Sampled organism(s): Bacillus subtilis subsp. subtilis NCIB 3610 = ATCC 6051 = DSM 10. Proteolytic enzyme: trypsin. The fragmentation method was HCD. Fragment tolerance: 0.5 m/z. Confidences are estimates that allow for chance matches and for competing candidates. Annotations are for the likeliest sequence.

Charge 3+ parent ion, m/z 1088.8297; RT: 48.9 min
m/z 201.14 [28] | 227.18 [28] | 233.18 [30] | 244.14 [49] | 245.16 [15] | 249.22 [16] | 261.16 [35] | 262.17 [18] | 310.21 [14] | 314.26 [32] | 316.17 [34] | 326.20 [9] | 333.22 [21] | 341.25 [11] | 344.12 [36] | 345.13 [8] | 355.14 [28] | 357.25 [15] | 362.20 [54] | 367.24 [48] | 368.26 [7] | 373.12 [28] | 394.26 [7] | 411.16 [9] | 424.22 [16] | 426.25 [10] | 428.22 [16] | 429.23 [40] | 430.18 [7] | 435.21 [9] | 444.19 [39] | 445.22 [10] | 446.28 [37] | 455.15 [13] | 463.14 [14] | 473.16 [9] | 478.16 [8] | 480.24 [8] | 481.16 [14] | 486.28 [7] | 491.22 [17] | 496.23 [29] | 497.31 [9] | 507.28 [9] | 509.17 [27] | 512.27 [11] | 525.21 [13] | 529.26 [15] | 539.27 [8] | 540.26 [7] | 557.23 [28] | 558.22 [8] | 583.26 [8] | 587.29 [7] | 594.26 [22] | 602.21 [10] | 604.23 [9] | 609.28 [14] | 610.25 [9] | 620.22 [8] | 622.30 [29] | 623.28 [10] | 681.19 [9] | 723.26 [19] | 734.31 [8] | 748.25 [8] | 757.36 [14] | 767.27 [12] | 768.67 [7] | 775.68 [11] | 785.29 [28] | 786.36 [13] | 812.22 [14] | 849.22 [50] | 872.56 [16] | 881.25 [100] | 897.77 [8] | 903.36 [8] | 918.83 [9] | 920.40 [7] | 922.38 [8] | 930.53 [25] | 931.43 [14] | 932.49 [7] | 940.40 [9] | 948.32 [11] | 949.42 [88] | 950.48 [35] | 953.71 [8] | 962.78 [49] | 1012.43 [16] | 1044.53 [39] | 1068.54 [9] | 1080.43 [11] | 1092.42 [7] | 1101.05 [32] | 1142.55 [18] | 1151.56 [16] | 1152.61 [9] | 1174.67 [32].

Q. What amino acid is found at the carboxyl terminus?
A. K (lysine).

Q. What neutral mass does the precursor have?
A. Subtract 1.00728 from the m/z and multiply the result by 3: 3263.467 Da.

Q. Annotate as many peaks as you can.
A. {"y2 +YK": 310.21, "y3 +G": 367.24, "y4 +E": 496.23, "y5 +L": 609.28, "y6 +N": 723.26, "y6(2+)": 362.20, "y8 +PE": 949.42, "y9 +M": 1080.43, "y10 +A": 1151.56, "y13(2+) +NHM[Oxidation]": 775.68, "y15(2+) +PN": 881.25, "y16(2+) +Y": 962.78, "y18(3+) +LY": 734.31, "b3 +IAE": 314.26, "b4 +D": 429.23, "b5 +Q": 557.23, "y4-H2O": 478.16, "b5-H2O": 539.27, "a5": 529.26, "y3 isotope": 368.26, "b4 isotope": 430.18, "y4 isotope": 497.31, "b5 isotope": 558.22, "y8 isotope": 950.48, "y10 isotope": 1152.61}

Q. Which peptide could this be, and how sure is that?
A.
- IAEDQPYTFLYYPNNHM[Oxidation]AMPENLEGYK (95%)

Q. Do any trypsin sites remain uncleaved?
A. There are none.

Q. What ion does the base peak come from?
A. The peak at m/z 881.25 is assigned to y15(2+), which represents the last 15 residues (PNNHMAMPENLEGYK), charge 2+.